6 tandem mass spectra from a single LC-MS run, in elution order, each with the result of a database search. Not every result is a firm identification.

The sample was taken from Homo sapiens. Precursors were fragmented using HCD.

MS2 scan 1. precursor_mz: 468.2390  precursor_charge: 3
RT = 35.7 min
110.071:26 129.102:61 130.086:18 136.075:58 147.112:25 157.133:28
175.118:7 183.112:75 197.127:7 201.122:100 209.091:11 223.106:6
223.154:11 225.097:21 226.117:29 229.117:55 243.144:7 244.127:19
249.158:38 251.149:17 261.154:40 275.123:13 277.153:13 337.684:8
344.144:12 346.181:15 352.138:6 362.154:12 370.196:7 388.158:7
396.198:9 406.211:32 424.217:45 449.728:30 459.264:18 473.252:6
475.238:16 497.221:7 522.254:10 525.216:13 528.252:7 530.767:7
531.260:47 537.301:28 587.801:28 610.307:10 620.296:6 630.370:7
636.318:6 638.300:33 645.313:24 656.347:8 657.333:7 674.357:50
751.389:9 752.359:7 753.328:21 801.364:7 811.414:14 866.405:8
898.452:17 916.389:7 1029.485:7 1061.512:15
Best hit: [Acetyl]-WIYSHHIYNK
Assignment confidence: 0.90
Modified residues: acetylation on the N-terminus | Matched intensity: 49%
Fragment ions:
  129.10 y1-H2O
  136.08 imm. Y
  674.36 y5
  531.26 y8^2+
  424.22 y3
  261.15 y2
  406.21 y6^2+
  449.73 y7^2+
  537.30 y4
  587.80 y9^2+
  110.07 imm. H
  147.11 y1
  244.13 y2-NH3
  130.09 y1-NH3
  898.45 y7
  475.24 int. SHHI
  1061.51 y8
  811.41 y6
  525.22 int. YSHH
  362.15 int. SHH
  344.14 int. SHH-H2O
  522.25 y8-H2O^2+
  337.68 y5^2+
  657.33 y5-NH3
  528.25 int. HIYN
  388.16 int. YSH
  243.14 y2-H2O

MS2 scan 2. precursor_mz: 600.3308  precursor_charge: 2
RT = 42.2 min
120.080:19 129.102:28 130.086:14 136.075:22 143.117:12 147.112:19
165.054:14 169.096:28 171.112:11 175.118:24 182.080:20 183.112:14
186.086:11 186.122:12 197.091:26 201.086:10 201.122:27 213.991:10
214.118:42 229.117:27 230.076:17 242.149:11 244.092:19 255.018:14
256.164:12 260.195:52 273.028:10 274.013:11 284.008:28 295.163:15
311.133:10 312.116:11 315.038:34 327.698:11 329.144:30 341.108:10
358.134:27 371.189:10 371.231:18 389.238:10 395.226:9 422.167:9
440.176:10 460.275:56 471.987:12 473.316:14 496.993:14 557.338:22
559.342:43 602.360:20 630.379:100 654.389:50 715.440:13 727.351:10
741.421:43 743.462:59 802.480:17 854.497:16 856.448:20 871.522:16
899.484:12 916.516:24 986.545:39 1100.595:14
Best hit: VNDQLAVAELK
Assignment confidence: 0.99
Modified residues: none | Matched intensity: 53%
Fragment ions:
  630.38 y6
  743.46 y7
  460.28 y4
  260.20 y2
  559.34 y5
  214.12 b2
  986.55 y9
  329.14 b3
  129.10 y1-H2O
  358.13 int. NDQ
  197.09 b2-NH3
  244.09 int. DQ
  147.11 y1
  371.23 y3-H2O
  230.08 int. ND
  854.50 y8-NH3
  871.52 y8
  130.09 y1-NH3
  1100.60 y10
  186.12 a2
  143.12 int. AV-CO
  171.11 int. AV
  242.15 int. QL
  312.12 b3-NH3
  201.09 int. AE
  311.13 b3-H2O
  371.19 int. AVAE
  389.24 y3
  440.18 b4-NH3

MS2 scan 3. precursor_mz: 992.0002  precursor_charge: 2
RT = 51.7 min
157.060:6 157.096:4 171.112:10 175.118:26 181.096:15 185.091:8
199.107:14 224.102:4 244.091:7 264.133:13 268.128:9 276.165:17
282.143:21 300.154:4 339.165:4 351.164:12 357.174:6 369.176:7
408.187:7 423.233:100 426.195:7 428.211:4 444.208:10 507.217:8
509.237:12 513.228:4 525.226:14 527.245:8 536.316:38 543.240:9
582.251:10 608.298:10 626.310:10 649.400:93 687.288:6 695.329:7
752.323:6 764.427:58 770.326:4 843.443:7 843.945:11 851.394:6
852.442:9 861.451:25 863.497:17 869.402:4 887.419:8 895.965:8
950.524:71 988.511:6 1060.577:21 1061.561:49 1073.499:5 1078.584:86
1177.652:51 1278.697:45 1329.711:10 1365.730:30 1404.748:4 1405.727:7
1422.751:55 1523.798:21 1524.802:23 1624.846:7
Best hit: SSSPTTGSTVQSVDLIFTR
Assignment confidence: 0.99
Modified residues: none | Matched intensity: 82%
Fragment ions:
  423.23 y3
  649.40 y5
  1078.58 y9
  950.52 y8
  764.43 y6
  1422.75 y13
  1177.65 y10
  1061.56 y9-NH3
  1278.70 y11
  536.32 y4
  1365.73 y12
  175.12 y1
  861.45 y16^2+
  1524.80 y14 iso1
  1060.58 y9-H2O
  282.14 int. PTT-H2O
  1523.80 y14
  276.17 y2
  863.50 y7
  181.10 int. PT-H2O
  199.11 int. PT
  171.11 int. PT-CO
  444.21 int. PTTGS
  852.44 y16-H2O^2+
  543.24 b6-H2O
  895.97 y17-H2O^2+
  185.09 int. SP
  1624.85 y15
  244.09 b3-H2O
  1405.73 y13-NH3
  687.29 b8-H2O
  357.17 int. PTTG
  157.06 b2-H2O
  300.15 int. PTT
  1404.75 y13-H2O
  157.10 int. SP-CO

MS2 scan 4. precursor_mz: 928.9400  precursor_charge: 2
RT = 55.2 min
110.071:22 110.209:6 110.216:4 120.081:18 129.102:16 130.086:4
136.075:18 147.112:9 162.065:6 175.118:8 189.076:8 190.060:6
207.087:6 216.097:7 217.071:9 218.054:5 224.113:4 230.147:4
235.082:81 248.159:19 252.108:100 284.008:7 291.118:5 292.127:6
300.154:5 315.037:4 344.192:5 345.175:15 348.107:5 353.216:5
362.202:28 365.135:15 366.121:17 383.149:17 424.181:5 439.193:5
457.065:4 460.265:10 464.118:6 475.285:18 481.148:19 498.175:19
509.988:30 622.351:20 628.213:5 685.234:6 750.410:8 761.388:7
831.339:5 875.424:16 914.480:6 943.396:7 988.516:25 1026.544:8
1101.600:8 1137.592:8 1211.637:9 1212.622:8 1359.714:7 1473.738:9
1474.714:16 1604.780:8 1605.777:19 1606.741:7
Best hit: NHMDFGQLYQFLNTK with an M+1 precursor
Assignment confidence: 0.90
Modified residues: none | Matched intensity: 69%
Fragment ions:
  252.11 b2
  235.08 b2-NH3
  362.20 y3
  110.07 imm. H
  622.35 y5
  1605.78 y13 iso1
  248.16 y2
  481.15 b4-NH3
  498.18 b4
  120.08 imm. F
  136.08 imm. Y
  475.29 y4
  383.15 b3
  366.12 b3-NH3
  129.10 y1-H2O
  345.18 y3-NH3
  365.14 b3-H2O
  147.11 y1
  1211.64 y10
  1473.74 y12
  750.41 y6
  1604.78 y13
  1137.59 y9-NH3
  943.40 b8
  216.10 int. NT
  292.13 int. YQ
  685.23 b6-NH3
  628.21 b5-NH3
  439.19 int. YQF
  344.19 y3-H2O
  130.09 y1-NH3
  224.11 a2
  230.15 y2-H2O

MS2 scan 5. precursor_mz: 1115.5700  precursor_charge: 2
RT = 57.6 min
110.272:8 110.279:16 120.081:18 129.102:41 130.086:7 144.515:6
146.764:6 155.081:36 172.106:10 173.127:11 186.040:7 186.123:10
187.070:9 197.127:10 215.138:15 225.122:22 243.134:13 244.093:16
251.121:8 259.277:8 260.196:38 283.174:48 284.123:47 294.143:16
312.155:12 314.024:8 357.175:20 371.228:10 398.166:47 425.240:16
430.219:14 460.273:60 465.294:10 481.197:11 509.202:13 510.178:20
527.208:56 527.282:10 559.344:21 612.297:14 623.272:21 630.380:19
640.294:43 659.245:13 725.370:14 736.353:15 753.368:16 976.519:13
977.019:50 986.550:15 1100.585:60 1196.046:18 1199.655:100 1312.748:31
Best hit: MFPGENELIVNDQLAVAELK
Assignment confidence: 0.90
Modified residues: none | Matched intensity: 56%
Fragment ions:
  1199.66 y11
  1100.59 y10
  460.27 y4
  527.21 int. PGENE
  398.17 int. PGEN
  284.12 int. PGE
  640.29 int. PGENEL
  129.10 y1-H2O
  260.20 y2
  1312.75 y12
  559.34 y5
  357.18 int. NEL
  630.38 y6
  120.08 imm. F
  986.55 y9
  976.52 y18^2+
  659.25 b6-NH3
  371.23 y3-H2O
  251.12 a2
  130.09 y1-NH3

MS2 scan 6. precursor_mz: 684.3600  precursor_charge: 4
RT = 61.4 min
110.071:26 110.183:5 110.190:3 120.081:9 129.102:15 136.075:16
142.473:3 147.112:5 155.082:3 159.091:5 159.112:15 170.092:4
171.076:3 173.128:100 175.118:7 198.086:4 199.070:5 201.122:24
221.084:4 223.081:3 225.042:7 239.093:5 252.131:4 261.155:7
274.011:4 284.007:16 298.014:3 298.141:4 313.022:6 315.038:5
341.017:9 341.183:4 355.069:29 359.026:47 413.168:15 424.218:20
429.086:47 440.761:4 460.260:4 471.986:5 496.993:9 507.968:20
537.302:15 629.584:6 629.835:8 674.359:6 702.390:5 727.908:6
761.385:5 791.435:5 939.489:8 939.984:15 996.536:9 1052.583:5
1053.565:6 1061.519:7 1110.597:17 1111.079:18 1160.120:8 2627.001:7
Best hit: TVQ[Deamidated]SVDLIFTRLWIYSHHIYNK
Assignment confidence: 0.80
Alternatives: TVQSVDLIFTRLWIYSHHIYNK with an M+1 precursor (confidence 0.10)
Fragment ions for the first candidate:
  173.13 a2
  110.07 imm. H
  201.12 b2
  424.22 y3
  136.08 imm. Y
  129.10 y1-H2O
  939.98 y14^2+ iso1
  537.30 y4
  120.08 imm. F
  939.49 y14^2+
  261.16 y2
  1061.52 y8
  674.36 y5
  1052.58 y16^2+
  147.11 y1
  159.09 imm. W